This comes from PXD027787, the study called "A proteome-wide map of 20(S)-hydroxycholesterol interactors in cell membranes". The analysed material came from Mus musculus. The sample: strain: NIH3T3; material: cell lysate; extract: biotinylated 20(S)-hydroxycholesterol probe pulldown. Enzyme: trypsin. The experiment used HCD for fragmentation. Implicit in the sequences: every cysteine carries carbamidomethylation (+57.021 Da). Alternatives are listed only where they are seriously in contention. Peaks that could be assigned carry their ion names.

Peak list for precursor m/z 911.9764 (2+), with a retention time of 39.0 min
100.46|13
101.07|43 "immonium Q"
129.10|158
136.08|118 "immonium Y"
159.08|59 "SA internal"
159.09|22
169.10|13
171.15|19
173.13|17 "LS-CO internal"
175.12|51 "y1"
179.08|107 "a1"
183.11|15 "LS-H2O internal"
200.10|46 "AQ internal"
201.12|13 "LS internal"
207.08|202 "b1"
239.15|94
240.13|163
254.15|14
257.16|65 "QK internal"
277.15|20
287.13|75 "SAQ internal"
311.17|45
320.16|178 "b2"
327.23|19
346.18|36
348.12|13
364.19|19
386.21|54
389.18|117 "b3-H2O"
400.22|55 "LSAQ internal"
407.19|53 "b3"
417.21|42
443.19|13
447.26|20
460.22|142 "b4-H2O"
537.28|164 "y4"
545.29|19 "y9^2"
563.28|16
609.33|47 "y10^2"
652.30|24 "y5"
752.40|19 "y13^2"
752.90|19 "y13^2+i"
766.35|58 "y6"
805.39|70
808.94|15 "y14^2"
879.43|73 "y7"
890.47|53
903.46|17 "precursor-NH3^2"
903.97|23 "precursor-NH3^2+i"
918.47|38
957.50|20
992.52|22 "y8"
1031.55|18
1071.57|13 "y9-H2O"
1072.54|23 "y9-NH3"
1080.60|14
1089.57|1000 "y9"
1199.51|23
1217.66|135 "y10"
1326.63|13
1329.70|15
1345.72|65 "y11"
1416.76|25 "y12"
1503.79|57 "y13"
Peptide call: (carb)-YLSAQKPLLNDSQFR
Chance of being right: 90%
Mass error: +0.5 ppm | Bonds covered: 12 of 14 | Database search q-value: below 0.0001 | Protein: Carnitine O-palmitoyltransferase 2, mitochondrial (Cpt2, P52825) | Position in protein: 64-78 | Organism: Mus musculus | Measured neutral mass: 1821.938 Da | Order not fixed by the main ion series: S12-F14